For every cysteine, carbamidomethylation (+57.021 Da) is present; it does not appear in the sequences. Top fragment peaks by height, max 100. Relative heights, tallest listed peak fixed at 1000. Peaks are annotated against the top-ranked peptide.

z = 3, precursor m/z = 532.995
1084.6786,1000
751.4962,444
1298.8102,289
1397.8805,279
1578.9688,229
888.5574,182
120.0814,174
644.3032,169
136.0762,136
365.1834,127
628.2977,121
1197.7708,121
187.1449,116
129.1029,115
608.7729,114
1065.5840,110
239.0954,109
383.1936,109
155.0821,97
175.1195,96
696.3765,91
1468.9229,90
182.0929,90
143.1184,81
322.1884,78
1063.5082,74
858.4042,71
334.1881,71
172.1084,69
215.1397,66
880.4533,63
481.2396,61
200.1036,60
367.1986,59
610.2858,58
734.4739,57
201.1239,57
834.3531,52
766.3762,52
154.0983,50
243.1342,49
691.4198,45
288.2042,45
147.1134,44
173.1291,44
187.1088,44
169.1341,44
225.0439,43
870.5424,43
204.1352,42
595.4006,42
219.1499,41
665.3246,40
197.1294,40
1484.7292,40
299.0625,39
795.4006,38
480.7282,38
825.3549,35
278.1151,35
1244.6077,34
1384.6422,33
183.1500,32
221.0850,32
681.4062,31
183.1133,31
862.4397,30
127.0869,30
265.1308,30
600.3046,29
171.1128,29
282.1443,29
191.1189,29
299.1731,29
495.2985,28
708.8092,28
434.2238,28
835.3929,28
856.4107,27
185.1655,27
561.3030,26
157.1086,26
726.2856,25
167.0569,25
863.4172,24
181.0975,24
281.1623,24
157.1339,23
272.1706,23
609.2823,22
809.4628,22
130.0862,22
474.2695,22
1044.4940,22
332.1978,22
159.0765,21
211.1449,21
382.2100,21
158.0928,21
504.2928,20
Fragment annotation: y1 at 175.1195; y2 at 272.1706; y6 at 751.4962; y7 at 888.5574; y9 at 1084.6786; y10 at 1197.7708; y11 at 1298.8102; y12 at 1397.8805; y13 at 1468.9229; b2 at 200.1036; b3 at 299.1731; y1-H2O at 157.1086; y1-NH3 at 158.0928; y6-NH3 at 734.4739; b2-H2O at 182.0929; b3-H2O at 281.1623; b3-NH3 at 282.1443; b4-H2O at 382.2100; b4-NH3 at 383.1936; b5-H2O at 495.2985; b7-H2O at 691.4198; a2 at 172.1084; AV-CO internal at 143.1184; PV-CO internal at 169.1341; AV internal at 171.1128; VT-CO internal at 173.1291; VT-H2O internal at 183.1133; IP-CO internal at 183.1500; TI-CO internal at 187.1449; PV internal at 197.1294; VT internal at 201.1239; IP internal at 211.1449; TI internal at 215.1397; PVH internal at 334.1881
Potential peptides: {"QAVTIPVHPIIRPR": "99%"}
Chemical formula: C73H125N23O17 | Theoretical neutral mass: 1595.9624 Da | Explained intensity: 51% | Bond coverage: 9 of 13 | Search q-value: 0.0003 | Organism: Enterobacter cloacae | Residues the ladder does not order: P6-V7, P9-R12

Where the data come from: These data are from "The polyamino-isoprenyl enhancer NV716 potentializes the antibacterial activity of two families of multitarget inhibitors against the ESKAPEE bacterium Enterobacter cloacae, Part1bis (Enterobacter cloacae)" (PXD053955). The material is from Enterobacter cloacae. Sample conditions: strain: ATCC 23355; material: cell lysate; extract: streptavidin enrichment of click-labelled proteins. Protein cleavage by trypsin. Instrument = Q Exactive Plus. Charge deconvolution was applied to those fragments whose charge was readable.